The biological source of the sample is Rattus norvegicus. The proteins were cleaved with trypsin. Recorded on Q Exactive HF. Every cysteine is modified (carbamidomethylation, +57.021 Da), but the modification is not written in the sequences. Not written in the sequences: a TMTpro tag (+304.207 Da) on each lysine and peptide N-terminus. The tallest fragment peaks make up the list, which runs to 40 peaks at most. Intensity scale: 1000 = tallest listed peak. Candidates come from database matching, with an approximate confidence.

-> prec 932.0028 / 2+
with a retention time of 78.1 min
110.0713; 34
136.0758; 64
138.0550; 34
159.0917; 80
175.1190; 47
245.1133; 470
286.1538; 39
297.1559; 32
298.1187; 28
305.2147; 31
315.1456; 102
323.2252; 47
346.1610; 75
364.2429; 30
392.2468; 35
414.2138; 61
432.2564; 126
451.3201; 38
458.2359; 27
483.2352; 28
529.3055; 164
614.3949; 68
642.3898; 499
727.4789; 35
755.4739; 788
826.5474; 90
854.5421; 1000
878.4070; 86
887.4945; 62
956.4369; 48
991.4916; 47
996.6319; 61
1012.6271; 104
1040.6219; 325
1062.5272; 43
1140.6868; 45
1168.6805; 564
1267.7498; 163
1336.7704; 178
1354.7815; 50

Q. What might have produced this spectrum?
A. SHIIVWQVSYTPE
Reliability: firm, 99%

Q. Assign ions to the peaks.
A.
| m/z | ion |
|---|---|
| 110.0713 | imm H |
| 136.0758 | imm Y |
| 159.0917 | imm W |
| 245.1133 | y2 |
| 286.1538 | internal VW |
| 305.2147 | intact tag |
| 315.1456 | internal WQ |
| 346.1610 | y3 |
| 392.2468 | b1 |
| 414.2138 | internal VWQ |
| 529.3055 | b2 |
| 614.3949 | a3 |
| 642.3898 | b3 |
| 727.4789 | a4 |
| 755.4739 | b4 |
| 826.5474 | a5 |
| 854.5421 | b5 |
| 1012.6271 | a6 |
| 1040.6219 | b6 |
| 1140.6868 | a7 |
| 1168.6805 | b7 |
| 1267.7498 | b8 |
| 1336.7704 | b9-H2O |
| 1354.7815 | b9 |

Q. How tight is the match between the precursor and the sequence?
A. Theory gives m/z 932.0022; the error is then +0.6 ppm.

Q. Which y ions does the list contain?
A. y2 and y3.